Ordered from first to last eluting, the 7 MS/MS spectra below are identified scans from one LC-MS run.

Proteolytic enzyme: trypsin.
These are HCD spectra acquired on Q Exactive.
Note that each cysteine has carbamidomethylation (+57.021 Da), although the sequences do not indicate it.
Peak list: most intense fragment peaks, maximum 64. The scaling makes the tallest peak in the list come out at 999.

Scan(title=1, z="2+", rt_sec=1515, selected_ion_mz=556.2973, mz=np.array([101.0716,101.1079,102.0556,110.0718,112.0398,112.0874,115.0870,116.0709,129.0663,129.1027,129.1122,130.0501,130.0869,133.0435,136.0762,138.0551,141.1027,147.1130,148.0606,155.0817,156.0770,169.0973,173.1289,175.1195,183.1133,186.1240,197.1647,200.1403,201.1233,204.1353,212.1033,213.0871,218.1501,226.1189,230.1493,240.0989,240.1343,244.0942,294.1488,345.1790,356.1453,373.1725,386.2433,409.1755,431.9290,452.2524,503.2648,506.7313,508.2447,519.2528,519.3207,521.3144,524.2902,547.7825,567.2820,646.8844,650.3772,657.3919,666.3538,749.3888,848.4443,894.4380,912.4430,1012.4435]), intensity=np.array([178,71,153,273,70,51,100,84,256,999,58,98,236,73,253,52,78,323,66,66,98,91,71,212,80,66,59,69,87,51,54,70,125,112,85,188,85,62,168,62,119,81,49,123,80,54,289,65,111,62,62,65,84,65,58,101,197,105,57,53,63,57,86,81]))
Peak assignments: 101.1079 -> a1, 129.1027 -> y1-H2O, 130.0869 -> y1-NH3, 136.0762 -> immonium Y, 147.1130 -> y1, 183.1133 -> b2-NH3, 200.1403 -> b2, 201.1233 -> y2-NH3, 218.1501 -> y2, 452.2524 -> y4, 547.7825 -> prec-NH3 2+, 567.2820 -> y5, 666.3538 -> y6, 749.3888 -> y7-CH4SO, 894.4380 -> b8, 912.4430 -> y8
Rank 1: KAVM(+15.99)VDAYAK - 99%
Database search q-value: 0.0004; Observed mass: 1110.580 Da

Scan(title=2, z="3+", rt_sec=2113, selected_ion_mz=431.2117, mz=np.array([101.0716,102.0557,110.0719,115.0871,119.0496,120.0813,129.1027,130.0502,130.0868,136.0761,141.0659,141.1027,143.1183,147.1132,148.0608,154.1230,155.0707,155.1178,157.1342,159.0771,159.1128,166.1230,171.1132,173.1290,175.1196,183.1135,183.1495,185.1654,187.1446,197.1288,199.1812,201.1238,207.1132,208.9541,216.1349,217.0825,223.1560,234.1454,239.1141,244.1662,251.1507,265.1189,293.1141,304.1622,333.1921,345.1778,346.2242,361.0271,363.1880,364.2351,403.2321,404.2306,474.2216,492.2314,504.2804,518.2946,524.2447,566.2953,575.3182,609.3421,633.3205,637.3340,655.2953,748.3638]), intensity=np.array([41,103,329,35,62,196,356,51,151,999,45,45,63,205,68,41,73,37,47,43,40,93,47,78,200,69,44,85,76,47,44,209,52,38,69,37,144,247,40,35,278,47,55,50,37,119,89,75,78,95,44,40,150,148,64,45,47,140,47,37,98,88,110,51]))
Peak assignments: 102.0557 -> immonium E, 110.0719 -> immonium H, 129.1027 -> y1-H2O, 130.0868 -> y1-NH3, 136.0761 -> immonium Y, 147.1132 -> y1, 173.1290 -> internal IS-CO, 183.1135 -> internal IS-H2O, 201.1238 -> internal IS, 216.1349 -> y2-H2O, 217.0825 -> internal ES, 223.1560 -> a2, 234.1454 -> y2, 251.1507 -> b2, 265.1189 -> internal YE-CO, 293.1141 -> internal YE, 345.1778 -> y3-H2O, 346.2242 -> b3-H2O, 363.1880 -> y3, 364.2351 -> b3, 474.2216 -> y4-H2O, 492.2314 -> y4, 566.2953 -> b5, 637.3340 -> b6, 655.2953 -> y5
Rank 1: HLISDAYEESK - 99%
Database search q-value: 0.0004; Observed mass: 1290.613 Da

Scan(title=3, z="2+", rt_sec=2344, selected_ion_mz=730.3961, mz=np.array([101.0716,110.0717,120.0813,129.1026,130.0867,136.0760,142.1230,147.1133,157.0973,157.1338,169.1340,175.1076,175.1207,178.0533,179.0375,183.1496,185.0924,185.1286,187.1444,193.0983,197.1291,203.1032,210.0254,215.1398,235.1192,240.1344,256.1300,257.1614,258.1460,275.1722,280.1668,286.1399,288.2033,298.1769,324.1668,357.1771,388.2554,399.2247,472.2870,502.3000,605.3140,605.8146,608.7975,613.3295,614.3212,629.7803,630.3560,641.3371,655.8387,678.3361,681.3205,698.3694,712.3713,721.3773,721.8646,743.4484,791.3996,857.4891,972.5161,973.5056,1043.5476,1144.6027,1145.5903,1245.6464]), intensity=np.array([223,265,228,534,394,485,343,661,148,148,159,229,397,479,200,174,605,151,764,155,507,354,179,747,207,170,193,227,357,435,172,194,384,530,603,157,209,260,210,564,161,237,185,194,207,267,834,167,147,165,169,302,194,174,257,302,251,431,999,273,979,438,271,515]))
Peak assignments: 101.0716 -> immonium Q, 129.1026 -> y1-H2O, 130.0867 -> y1-NH3, 147.1133 -> y1, 175.1076 -> internal TT-CO, 185.0924 -> internal TT-H2O, 187.1444 -> a2, 197.1291 -> b2-H2O, 203.1032 -> internal TT, 215.1398 -> b2, 257.1614 -> y2-H2O, 258.1460 -> y2-NH3, 275.1722 -> y2, 298.1769 -> b3-H2O, 388.2554 -> y3, 399.2247 -> b4-H2O, 502.3000 -> y4, 613.3295 -> y5-NH3, 614.3212 -> y11-H2O 2+, 630.3560 -> y5, 721.3773 -> prec-H2O 2+, 743.4484 -> y6, 857.4891 -> y7, 972.5161 -> y8, 1043.5476 -> y9, 1144.6027 -> y10, 1245.6464 -> y11
Rank 1: LTTTADNLQNIQK - 99%
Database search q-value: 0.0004; Observed mass: 1458.778 Da

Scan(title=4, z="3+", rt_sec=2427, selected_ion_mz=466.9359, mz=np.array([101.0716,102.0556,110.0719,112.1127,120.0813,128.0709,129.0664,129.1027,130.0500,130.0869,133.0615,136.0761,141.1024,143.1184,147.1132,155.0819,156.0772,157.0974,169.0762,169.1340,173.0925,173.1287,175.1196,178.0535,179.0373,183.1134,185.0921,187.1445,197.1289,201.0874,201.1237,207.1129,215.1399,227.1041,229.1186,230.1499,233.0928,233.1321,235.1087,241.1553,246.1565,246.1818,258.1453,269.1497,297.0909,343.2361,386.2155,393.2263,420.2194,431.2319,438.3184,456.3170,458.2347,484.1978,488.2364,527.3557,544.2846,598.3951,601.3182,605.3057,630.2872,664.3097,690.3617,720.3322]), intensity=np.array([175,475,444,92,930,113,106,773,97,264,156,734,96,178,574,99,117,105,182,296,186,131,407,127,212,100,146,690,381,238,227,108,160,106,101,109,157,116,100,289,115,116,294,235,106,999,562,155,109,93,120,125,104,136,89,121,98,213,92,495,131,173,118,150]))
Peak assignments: 102.0556 -> immonium E, 129.1027 -> y1-H2O, 130.0869 -> y1-NH3, 147.1132 -> y1, 230.1499 -> b2, 246.1818 -> y2, 343.2361 -> y3, 456.3170 -> y4, 488.2364 -> b4, 527.3557 -> y5, 598.3951 -> y6, 601.3182 -> b5
Rank 1: TKEELAEAAIPVK - 99%
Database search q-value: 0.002; Observed mass: 1397.786 Da

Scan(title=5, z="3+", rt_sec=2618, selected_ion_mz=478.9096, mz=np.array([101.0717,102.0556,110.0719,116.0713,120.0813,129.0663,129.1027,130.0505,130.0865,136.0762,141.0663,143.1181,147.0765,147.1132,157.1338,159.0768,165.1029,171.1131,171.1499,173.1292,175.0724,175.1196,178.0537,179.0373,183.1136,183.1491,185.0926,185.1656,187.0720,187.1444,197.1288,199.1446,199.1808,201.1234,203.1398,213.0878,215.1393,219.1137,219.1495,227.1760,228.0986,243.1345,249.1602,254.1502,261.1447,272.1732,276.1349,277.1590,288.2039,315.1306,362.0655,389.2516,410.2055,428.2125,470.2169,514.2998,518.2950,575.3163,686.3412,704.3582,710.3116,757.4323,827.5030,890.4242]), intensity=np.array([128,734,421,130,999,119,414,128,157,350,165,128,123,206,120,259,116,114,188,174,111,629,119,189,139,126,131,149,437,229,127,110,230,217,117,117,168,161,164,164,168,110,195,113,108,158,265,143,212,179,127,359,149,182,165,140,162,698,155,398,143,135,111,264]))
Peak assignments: 102.0556 -> immonium E, 147.0765 -> a2, 175.0724 -> b2, 175.1196 -> y1, 228.0986 -> b3-H2O, 288.2039 -> y2, 315.1306 -> b4-H2O, 389.2516 -> y3, 428.2125 -> b5-H2O, 518.2950 -> y4, 575.3163 -> y5, 704.3582 -> y6, 890.4242 -> y8
Rank 1: SSASLVGEEGETLR - 99%
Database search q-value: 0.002; Observed mass: 1433.707 Da

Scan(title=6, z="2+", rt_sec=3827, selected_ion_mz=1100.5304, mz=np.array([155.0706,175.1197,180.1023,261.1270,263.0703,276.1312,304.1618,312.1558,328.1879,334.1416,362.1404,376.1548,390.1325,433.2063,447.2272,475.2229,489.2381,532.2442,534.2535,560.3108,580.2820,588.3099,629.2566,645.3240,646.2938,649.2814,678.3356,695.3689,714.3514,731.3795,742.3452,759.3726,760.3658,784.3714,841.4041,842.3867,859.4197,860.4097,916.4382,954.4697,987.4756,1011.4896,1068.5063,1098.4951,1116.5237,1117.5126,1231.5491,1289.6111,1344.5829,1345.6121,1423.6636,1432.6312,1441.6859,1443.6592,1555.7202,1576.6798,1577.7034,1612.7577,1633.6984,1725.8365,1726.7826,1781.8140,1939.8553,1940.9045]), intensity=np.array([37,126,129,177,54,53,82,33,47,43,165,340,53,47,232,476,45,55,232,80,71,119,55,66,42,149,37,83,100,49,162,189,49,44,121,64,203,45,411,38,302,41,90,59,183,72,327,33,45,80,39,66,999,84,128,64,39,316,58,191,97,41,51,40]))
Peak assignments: 175.1197 -> y1, 261.1270 -> b2, 263.0703 -> internal M(+15.99)D, 304.1618 -> y2, 312.1558 -> b3-CH4SO, 328.1879 -> internal DVL, 362.1404 -> internal M(+15.99)DV, 376.1548 -> b3, 433.2063 -> y3, 447.2272 -> a4, 475.2229 -> b4, 534.2535 -> y4, 560.3108 -> a5, 588.3099 -> b5, 645.3240 -> b6, 649.2814 -> y5, 731.3795 -> a7, 742.3452 -> b7-NH3, 759.3726 -> b7, 841.4041 -> y7-H2O, 842.3867 -> y7-NH3, 859.4197 -> y7, 916.4382 -> y8, 987.4756 -> y9, 1116.5237 -> y10, 1231.5491 -> y11, 1423.6636 -> y13-H2O, 1441.6859 -> y13, 1555.7202 -> y14, 1612.7577 -> y15, 1725.8365 -> y16
Rank 1: IM(+15.99)DVLGNPIDEAGPIDTEER - 99%
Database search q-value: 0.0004; Observed mass: 2199.046 Da

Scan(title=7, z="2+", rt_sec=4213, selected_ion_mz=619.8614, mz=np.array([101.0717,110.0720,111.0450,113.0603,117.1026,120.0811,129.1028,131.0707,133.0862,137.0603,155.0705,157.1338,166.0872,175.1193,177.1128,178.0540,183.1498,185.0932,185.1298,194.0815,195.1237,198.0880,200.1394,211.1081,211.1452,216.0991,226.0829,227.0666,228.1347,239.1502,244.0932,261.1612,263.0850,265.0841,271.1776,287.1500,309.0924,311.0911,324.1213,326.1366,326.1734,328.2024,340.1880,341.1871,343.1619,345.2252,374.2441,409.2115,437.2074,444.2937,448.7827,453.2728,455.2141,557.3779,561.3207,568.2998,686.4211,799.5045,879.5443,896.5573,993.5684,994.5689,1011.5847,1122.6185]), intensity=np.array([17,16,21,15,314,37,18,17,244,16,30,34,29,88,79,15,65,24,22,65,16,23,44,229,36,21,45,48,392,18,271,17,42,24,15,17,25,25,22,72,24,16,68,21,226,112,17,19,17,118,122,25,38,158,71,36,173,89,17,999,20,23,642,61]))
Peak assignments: 101.0717 -> immonium Q, 175.1193 -> y1, 183.1498 -> internal PL-CO, 200.1394 -> a2, 211.1081 -> b2-NH3, 211.1452 -> internal PL, 216.0991 -> internal QD-CO, 228.1347 -> b2, 244.0932 -> internal QD, 271.1776 -> y2-NH3, 326.1366 -> b3-NH3, 326.1734 -> internal DPL, 328.2024 -> y3-NH3, 340.1880 -> internal PLE, 343.1619 -> b3, 345.2252 -> y3, 444.2937 -> y4, 448.7827 -> y8 2+, 453.2728 -> internal PLEI, 455.2141 -> internal DPLE, 557.3779 -> y5, 561.3207 -> y10-H2O 2+, 686.4211 -> y6, 799.5045 -> y7, 896.5573 -> y8, 993.5684 -> y9-H2O, 994.5689 -> y9-H2O isotope, 1011.5847 -> y9, 1122.6185 -> y10-NH3
Rank 1: VQDPLEIVGLR - 99%
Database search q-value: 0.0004; Observed mass: 1237.708 Da